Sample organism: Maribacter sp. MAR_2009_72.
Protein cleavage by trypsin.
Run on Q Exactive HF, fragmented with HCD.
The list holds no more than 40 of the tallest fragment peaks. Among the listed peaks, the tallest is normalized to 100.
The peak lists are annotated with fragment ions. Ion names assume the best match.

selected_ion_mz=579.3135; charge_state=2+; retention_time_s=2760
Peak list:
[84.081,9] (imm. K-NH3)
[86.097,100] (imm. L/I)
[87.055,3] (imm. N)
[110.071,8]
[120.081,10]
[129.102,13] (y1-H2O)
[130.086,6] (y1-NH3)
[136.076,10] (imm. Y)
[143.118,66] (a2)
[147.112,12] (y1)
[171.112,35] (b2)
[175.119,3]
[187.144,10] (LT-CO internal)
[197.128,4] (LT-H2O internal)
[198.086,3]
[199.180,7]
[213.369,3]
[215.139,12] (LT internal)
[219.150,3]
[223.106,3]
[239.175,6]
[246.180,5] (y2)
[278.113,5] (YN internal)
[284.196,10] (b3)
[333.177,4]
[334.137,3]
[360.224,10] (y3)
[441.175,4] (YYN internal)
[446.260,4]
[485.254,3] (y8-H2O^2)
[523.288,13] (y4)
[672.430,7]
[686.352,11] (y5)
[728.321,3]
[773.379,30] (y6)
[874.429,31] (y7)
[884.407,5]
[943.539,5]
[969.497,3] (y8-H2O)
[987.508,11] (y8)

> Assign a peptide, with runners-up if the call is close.
GILTSYYNVK, probability 0.99

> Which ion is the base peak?
At m/z 86.097 the ion is imm. L/I, which denotes the immonium ion of leucine or isoleucine.

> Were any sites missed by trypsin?
Missed cleavages: none.

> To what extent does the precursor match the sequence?
theoretical_mz=579.3137; error=-0.3 ppm.